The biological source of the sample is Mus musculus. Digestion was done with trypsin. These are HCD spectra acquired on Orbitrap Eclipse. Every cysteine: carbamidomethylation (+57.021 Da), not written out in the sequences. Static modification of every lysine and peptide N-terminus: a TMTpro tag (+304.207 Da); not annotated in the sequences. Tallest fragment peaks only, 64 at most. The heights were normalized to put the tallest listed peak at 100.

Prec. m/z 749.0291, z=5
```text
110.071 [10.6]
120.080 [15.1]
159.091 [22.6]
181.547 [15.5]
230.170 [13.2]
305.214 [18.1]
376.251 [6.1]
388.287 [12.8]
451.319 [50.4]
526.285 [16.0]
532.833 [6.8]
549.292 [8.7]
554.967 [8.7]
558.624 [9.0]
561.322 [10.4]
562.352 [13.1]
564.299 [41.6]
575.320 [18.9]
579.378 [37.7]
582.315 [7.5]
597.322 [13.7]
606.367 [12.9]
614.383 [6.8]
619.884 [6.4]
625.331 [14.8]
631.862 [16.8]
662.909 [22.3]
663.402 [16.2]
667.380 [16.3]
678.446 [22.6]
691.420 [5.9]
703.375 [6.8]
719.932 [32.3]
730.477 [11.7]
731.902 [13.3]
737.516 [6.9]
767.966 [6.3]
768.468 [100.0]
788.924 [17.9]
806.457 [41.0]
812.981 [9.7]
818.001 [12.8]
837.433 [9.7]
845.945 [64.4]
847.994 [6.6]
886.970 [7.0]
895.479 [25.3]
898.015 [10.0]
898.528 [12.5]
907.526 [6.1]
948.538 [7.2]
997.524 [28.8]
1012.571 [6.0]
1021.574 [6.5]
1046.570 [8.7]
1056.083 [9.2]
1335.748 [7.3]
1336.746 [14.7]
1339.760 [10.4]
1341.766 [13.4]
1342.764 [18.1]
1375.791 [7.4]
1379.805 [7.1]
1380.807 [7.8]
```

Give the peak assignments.
imm. H 110.071, imm. F 120.080, whole tag 305.214, y1+ 451.319, b11+++ 526.285, y2-H2O+ 562.352, b12+++ 564.299, b7++ 575.320, b13+++ 597.322, y5++ 619.884, b8++ 631.862, y6++ 663.402, b9++ 667.380, int(PLSK) 730.477, b10++ 731.902, y8++ 768.468, b11++ 788.924, y4+ 806.457, y9++ 818.001, b12-NH3++ 837.433, b12++ 845.945, b13-NH3++ 886.970, b13++ 895.479, b5+ 898.528, y20+++ 948.538, b15++ 997.524, b6+ 1012.571

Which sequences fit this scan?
{"TELHLNHLAENNVFGIVPLSKPEEK": "99%"}

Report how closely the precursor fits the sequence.
Calc. m/z 749.0289, error +0.2 ppm.

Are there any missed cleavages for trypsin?
Missed cleavages: none.

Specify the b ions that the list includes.
b5, b6, b7, b8, b9, b10, b11, b12, b13 and b15.

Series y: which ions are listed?
y1, y4, y5, y6, y8, y9 and y20.